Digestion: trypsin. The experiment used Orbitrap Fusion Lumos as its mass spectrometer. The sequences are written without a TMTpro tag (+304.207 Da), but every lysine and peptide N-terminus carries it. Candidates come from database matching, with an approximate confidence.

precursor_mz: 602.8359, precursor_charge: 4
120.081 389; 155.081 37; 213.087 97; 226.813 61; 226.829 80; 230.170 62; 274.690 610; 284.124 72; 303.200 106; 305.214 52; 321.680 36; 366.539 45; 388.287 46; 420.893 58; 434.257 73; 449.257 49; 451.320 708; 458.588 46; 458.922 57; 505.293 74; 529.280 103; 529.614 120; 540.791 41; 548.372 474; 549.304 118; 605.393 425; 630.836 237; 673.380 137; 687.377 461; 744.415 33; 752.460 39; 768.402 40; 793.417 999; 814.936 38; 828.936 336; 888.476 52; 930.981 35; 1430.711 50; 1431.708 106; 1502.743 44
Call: EAHALRDYLPDAFGPK
Reliability: 99%
Competing matches: none
PTMs: only the fixed ones
Molecular formula: C98[13C]14H172N24[15N]4O30
Mass error: -0.0 ppm
Explained intensity: 88%
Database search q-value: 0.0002
Fragment matches:
451.320: y1
548.372: y2
274.690: y2^2
605.393: y3
303.200: y3^2
752.460: y4
434.257: b1
505.293: b2
321.680: b3^2
549.304: b7^2
366.539: b7^3
630.836: b8^2
420.893: b8^3
687.377: b9^2
458.588: b9^3
793.417: b11^2
529.280: b11^3
828.936: b12^2
930.981: b14^2
540.791: b7-17^2
155.081: GP internal
213.087: PD internal
284.124: PDA internal
120.081: immonium F
305.214: intact tag
458.922: b9^3 iso1
529.614: b11^3 iso1